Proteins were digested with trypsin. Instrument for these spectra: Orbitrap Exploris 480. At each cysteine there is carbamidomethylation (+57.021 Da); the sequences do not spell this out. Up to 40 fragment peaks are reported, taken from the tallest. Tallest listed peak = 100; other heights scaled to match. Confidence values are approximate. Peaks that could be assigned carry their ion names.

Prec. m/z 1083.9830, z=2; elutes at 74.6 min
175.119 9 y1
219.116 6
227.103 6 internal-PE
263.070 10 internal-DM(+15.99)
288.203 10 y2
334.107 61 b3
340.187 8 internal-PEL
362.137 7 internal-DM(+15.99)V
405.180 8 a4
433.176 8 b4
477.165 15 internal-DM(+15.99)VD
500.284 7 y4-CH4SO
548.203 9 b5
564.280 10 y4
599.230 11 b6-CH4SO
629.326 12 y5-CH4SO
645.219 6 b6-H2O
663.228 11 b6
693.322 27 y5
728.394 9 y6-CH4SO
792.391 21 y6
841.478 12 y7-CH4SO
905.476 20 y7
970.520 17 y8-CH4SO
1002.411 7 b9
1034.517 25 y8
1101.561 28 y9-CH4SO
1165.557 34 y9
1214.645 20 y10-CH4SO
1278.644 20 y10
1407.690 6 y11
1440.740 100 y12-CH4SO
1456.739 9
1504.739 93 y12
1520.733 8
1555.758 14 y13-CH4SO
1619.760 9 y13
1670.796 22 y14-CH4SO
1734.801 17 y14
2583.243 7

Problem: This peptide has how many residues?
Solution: Peptide length = 18 residues.

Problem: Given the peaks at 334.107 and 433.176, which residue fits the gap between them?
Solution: That is a gap of 99.069, so it matches valine (V) (residue mass 99.068).

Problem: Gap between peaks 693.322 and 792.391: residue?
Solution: The two peaks differ by 99.069; this matches valine (V), residue mass 99.068.

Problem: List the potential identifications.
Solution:
  ADM(+15.99)VDDPELMELVEM(+15.99)EIR [confident]

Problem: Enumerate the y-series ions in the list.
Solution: y1, y2, y4, y5, y6, y7, y8, y9, y10, y11, y12, y13 and y14.